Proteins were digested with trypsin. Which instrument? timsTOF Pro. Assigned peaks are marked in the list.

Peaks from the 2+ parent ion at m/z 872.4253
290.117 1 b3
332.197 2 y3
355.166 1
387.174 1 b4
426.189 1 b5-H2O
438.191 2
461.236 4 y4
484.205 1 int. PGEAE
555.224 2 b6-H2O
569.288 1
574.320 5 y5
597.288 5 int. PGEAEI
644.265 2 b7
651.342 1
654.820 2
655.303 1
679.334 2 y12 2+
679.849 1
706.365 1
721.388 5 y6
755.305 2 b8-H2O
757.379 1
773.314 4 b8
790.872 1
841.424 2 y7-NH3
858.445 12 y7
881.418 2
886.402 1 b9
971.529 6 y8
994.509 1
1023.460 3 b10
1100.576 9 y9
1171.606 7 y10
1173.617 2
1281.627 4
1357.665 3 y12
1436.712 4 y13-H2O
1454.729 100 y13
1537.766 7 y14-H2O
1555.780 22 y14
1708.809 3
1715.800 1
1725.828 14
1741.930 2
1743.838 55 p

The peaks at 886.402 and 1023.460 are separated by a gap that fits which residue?
Gap of 137.058 observed, consistent with residue mass 137.059 for histidine (H).

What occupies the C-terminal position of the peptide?
Lysine, i.e. K.

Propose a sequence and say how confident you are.
GMTPGEAEIHFLENAK (secure, 99%)

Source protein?
Band 4.1-like protein 1 (EPB41L1, Q9H4G0), residues 263 to 278.

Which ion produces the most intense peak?
You are looking at y13 at m/z 1454.729, which corresponds to the last 13 residues (PGEAEIHFLENAK), charge 1+.